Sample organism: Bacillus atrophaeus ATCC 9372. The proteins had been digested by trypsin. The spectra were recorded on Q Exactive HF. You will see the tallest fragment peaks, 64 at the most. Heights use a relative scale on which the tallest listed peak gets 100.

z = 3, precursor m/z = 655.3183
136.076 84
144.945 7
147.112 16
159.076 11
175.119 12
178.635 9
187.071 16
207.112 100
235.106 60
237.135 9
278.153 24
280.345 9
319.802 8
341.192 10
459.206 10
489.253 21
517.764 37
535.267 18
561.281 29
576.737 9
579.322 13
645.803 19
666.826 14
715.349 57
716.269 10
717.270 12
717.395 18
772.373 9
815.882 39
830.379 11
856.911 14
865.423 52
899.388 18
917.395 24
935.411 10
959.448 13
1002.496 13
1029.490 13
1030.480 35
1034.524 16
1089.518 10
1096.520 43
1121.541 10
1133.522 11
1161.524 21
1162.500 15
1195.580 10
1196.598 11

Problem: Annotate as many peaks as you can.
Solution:
147.11 → y1 +K
341.19 → y3 +HG
959.45 → y8
1096.52 → y9 +H
1195.58 → y10 +V
666.83 → y11^2 +H
715.35 → y12^2 +P
772.37 → y13^2 +N
815.88 → y14^2 +S
865.42 → y15^2 +V
235.11 → b2 +AY
856.91 → y15-NH3^2
207.11 → a2
237.14 → int HV
136.08 → immonium Y

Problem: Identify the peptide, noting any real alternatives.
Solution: AYVSNPHVHFDLNEHGK
Assignment confidence: 0.99